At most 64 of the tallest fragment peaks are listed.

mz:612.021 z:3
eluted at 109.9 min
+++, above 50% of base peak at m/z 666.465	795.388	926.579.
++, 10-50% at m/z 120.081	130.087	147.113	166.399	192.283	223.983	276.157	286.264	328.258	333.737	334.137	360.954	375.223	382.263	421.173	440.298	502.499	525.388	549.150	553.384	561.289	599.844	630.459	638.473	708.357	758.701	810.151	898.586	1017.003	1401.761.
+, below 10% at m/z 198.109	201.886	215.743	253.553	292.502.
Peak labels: 147.113 y1, 276.157 y2, 375.223 y3, 561.289 y5, 708.357 y6, 795.388 y7, 440.298 b4, 553.384 b5, 666.465 b6, 333.737 b6++, 382.263 b7++, 926.579 b8, 130.087 y1-NH3, 525.388 a5, 638.473 a6, 898.586 a8, 421.173 internal SFGE, 120.081 F immonium
Proposed sequence: GLLRIIPYLSFGEVEK
Certainty: 99%
Not ruled out: nothing close
Modified residues: none | Backbone bonds with an ion: 11 of 15 | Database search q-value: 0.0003 | Measured neutral mass: 1833.041 Da | Termini: one end was not made by the enzyme | Residues the ladder does not order: G1-R4, G12-E13

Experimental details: Protein digestion was performed with trypsin. For these measurements the instrument was Orbitrap Exploris 480 and fragmentation was done by HCD.